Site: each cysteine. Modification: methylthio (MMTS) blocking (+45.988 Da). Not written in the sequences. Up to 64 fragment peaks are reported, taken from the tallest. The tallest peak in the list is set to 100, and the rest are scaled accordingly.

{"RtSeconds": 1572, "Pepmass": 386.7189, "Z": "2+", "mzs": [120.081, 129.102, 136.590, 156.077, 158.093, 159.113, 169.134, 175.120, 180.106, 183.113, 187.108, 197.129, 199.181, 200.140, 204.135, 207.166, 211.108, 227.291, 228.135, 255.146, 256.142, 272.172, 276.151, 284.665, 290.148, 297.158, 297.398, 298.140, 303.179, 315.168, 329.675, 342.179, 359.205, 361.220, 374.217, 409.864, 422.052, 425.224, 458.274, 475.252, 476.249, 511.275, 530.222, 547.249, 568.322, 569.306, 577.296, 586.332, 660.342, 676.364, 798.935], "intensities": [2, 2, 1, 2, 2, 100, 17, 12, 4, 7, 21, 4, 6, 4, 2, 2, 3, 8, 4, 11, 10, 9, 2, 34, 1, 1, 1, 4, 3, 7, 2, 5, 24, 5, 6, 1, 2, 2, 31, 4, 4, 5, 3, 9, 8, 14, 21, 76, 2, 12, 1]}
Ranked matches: {"SVQVSPR": "99%"}
Formula: C32H57N11O11; Calculated monoisotopic mass: 771.4239 Da; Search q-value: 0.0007; Neutral mass: 771.423 Da
Peak annotations: 175.120 -> y1, 272.172 -> y2, 359.205 -> y3, 458.274 -> y4, 586.332 -> y5, 187.108 -> b2, 315.168 -> b3, 158.093 -> y1-NH3, 255.146 -> y2-NH3, 342.179 -> y3-NH3, 568.322 -> y5-H2O, 569.306 -> y5-NH3, 284.665 -> y5-H2O^2+, 297.158 -> b3-H2O, 298.140 -> b3-NH3, 159.113 -> a2, 200.140 -> int VQ-CO, 228.135 -> int VQ

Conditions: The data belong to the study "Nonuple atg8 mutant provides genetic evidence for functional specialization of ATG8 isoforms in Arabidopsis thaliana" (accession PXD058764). Sample species: Arabidopsis thaliana. Experimental condition: strain: Col-0; material: seedlings, 7-day-old; extract: streptavidin pull-down of biotinylated proteins, on-bead trypsin digest. For digestion, trypsin was used. The fragmentation method was HCD, and the measurements were made on Orbitrap Exploris 480.